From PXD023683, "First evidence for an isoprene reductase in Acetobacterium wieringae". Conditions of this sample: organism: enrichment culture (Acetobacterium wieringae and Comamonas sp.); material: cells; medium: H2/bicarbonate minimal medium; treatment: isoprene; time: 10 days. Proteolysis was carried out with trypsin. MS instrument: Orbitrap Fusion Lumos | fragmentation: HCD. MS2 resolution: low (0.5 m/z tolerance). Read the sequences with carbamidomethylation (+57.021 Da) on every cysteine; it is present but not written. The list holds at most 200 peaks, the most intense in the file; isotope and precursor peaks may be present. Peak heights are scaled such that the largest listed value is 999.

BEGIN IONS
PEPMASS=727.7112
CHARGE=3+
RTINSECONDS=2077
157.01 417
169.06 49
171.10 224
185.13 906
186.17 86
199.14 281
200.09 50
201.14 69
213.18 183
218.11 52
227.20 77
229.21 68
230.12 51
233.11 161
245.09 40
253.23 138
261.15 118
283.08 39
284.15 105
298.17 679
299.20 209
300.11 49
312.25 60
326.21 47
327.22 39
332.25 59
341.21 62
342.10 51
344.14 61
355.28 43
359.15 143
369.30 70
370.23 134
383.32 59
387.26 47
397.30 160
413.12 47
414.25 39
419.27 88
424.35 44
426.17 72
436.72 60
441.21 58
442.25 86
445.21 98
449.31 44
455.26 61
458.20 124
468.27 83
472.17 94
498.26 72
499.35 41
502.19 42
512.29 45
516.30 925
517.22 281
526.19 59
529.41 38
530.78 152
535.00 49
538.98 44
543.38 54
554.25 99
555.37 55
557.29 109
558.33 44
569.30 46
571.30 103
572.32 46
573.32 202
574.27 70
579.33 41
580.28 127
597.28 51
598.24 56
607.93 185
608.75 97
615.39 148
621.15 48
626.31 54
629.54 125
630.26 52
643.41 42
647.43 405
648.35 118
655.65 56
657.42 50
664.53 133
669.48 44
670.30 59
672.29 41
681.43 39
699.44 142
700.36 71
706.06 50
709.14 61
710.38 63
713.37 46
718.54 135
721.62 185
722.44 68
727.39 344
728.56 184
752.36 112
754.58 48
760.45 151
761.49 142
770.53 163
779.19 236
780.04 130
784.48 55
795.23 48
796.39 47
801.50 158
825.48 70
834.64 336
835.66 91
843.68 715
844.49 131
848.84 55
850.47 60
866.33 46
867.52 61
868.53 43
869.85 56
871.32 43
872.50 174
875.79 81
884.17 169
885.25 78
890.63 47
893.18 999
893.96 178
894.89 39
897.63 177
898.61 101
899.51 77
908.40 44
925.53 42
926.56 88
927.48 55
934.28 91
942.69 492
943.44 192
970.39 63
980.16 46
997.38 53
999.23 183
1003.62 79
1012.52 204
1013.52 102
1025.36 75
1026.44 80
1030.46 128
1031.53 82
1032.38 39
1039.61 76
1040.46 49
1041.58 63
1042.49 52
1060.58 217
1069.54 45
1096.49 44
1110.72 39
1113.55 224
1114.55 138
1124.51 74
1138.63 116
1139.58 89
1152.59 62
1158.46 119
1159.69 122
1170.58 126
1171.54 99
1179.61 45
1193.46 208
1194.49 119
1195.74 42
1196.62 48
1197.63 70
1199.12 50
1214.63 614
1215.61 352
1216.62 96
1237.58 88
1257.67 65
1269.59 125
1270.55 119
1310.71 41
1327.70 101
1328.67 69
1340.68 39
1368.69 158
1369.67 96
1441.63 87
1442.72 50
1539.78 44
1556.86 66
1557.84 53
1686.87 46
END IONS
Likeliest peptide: ALIVVEDNITTDHIMPSNAK
Estimated confidence: 99%
Theoretical neutral mass: 2180.1147 Da | Precursor mass error: -1.4 ppm | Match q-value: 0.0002 | Precursor neutral mass: 2180.112 Da | Order not shown by the fragments: A1-L2, A19-K20
Interpreted peaks: y16++ at 893.18, y5 at 516.30, b2 at 185.13, y15++ at 843.68, b3 at 298.17, y11 at 1214.63, y17++ at 942.69, a2 at 157.01, y6 at 647.43, y11 M+1 at 1215.61, y15-H2O++ at 834.64, y5 M+1 at 517.22, y14++ at 779.19, y10 at 1113.55, y9 at 1012.52, y13++ at 721.62, y11++ at 607.93, y18++ at 999.23, y8 at 897.63, b4 at 397.30, y7 at 760.45, y10 M+1 at 1114.55, y12++ at 664.53, y6 M+1 at 648.35, y10++ at 557.29, y9 M+1 at 1013.52, y8 M+1 at 898.61, y12 at 1327.70, y4 at 419.27, y13 at 1441.63, y5-H2O at 498.26, y12 M+1 at 1328.67, y3 at 332.25, y2 at 218.11, y13 M+1 at 1442.72, b17++ at 925.53